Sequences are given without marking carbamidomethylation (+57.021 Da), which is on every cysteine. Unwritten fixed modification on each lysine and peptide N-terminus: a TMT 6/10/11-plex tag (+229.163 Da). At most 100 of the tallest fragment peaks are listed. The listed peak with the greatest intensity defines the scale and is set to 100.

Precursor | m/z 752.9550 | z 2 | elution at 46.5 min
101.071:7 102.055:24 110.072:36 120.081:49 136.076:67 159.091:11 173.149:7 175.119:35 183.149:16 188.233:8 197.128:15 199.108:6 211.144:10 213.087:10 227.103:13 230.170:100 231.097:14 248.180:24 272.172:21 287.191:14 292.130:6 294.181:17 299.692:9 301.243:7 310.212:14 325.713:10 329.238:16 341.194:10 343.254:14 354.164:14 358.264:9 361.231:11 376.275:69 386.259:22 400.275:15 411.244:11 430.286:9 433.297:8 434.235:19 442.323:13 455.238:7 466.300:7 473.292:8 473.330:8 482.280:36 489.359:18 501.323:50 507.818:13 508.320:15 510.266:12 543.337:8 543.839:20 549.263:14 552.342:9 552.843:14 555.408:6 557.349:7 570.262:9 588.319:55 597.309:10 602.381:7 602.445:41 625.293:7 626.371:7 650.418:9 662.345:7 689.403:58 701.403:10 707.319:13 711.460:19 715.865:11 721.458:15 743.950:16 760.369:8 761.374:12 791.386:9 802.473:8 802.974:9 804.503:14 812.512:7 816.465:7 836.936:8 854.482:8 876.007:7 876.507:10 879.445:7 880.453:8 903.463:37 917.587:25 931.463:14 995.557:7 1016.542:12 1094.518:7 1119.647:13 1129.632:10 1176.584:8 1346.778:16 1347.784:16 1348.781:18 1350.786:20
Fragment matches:
* 230.17 = cleaved tag
* 287.19 = b1
* 358.26 = a2
* 376.28 = y1
* 386.26 = b2
* 473.29 = b3
* 489.36 = y2
* 588.32 = b4
* 602.45 = y3
* 701.40 = b5
* 743.95 = precursor-H2O++
* 804.50 = y5
* 903.46 = b7
* 917.59 = y6
* 1016.54 = b8
* 1119.65 = y8
* 1129.63 = b9
Peptide candidates: {"GVSDISDLLK": 0.99}
Modified residues: only the fixed ones | Chemical formula: C61[13C]8H119N13[15N]2O21 | Backbone bonds with an ion: 8 of 9 | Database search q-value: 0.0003 | Protein match: Uncharacterized protein (DQK91_02230, A0A6P1ZN31) | Protein's organism: Oceanidesulfovibrio marinus | Order taken from the database: S6-D7

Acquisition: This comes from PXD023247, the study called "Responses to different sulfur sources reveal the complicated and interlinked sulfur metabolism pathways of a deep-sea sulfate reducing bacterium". The material is from Oceanidesulfovibrio marinus. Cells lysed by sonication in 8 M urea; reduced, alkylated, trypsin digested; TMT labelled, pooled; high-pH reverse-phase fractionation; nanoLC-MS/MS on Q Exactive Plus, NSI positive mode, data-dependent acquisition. Sample details: run type: fraction series; strain: CS1; material: cells. Proteins were proteolysed with trypsin. Spectra from Q Exactive Plus, fragmentation method HCD.